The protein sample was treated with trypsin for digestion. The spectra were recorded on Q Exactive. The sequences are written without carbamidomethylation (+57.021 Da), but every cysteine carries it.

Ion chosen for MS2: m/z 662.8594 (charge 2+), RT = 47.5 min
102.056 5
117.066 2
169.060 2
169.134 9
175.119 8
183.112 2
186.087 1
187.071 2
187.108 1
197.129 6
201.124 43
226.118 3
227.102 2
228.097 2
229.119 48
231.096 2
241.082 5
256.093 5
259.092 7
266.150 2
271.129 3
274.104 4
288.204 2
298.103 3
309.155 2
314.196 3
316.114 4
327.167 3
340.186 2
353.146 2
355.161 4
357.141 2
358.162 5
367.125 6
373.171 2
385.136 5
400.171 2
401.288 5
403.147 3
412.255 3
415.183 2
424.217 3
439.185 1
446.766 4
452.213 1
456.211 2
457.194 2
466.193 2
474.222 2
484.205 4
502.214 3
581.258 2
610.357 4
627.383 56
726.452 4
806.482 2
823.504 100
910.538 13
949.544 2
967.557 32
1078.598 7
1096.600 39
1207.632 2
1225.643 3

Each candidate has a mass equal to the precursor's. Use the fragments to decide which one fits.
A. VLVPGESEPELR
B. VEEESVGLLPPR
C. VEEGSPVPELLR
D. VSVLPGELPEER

C; VEEGSPVPELLR.

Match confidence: very high
Labelled peaks: y(1) = 175.12, y(2) = 288.20, y(3) = 401.29, y(5) = 627.38, y(6) = 726.45, y(7) = 823.50, y(7)^2 = 412.26, y(8) = 910.54, y(9) = 967.56, y(10) = 1096.60, y(11) = 1225.64, b(2) = 229.12, b(3) = 358.16, b(4) = 415.18, b(5) = 502.21, y(5)-NH3 = 610.36, y(7)-NH3 = 806.48, y(8)-H2O^2 = 446.77, y(9)-H2O = 949.54, y(10)-H2O = 1078.60, y(11)-H2O = 1207.63, b(5)-H2O = 484.21, b(6)-H2O = 581.26, a(2) = 201.12, a(5) = 474.22, int EG-H2O = 169.06, int PV-CO = 169.13, int EG = 187.07, int PV = 197.13, int PE = 227.10, int EE-CO = 231.10, int EE-H2O = 241.08, int EGS-H2O = 256.09, int EE = 259.09, int EGS = 274.10, int EEG-H2O = 298.10, int EEG = 316.11, int PEL = 340.19, int EEGS = 403.15, Imm-E = 102.06